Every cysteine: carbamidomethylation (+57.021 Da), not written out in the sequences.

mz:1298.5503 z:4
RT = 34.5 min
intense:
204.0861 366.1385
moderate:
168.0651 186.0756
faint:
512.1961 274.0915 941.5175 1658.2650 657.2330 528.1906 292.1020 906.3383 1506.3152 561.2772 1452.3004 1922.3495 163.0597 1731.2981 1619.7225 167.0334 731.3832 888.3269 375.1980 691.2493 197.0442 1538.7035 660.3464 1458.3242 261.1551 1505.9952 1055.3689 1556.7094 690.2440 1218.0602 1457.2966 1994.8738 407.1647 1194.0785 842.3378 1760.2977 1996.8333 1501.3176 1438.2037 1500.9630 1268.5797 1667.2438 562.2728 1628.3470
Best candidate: unidentified

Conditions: The protease here was trypsin. The spectra were recorded with HCD fragmentation.